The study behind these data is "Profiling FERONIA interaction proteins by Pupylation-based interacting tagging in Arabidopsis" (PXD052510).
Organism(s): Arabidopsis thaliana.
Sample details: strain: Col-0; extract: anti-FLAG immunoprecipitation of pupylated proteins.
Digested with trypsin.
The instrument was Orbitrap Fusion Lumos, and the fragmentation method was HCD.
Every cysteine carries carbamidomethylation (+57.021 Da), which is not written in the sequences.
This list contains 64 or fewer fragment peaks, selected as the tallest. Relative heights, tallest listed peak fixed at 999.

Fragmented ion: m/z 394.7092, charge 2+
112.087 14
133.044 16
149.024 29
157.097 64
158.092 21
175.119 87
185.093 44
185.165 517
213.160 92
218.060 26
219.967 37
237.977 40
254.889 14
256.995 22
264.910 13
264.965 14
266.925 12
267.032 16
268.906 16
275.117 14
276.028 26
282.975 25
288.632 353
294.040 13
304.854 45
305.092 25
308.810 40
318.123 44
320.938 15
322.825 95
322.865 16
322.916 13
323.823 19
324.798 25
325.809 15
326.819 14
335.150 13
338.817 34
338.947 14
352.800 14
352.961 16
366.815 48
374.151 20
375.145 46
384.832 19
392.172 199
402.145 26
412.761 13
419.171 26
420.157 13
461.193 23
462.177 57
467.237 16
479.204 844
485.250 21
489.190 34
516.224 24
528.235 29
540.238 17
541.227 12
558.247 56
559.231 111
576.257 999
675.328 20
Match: IVPSGCR [99%]
Chemical formula: C32H57N11O10S; Monoisotopic mass: 787.4011 Da; Error: +3.5 ppm; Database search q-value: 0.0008; Neutral mass: 787.404 Da; Stretches of unproven order: none
Fragment assignments:
Imm-R-NH3 112.087
Imm-C(cam) 133.044
internal PS-CO 157.097
y1-NH3 158.092
y1 175.119
internal PS 185.093
a2 185.165
b2 213.160
internal GC 218.060
y5^2 288.632
internal SGC 305.092
y2-NH3 318.123
y2 335.150
y3-NH3 375.145
y3 392.172
internal PSGC 402.145
y4-H2O 461.193
y4-NH3 462.177
y4 479.204
y5-H2O 558.247
y5-NH3 559.231
y5 576.257
y6 675.328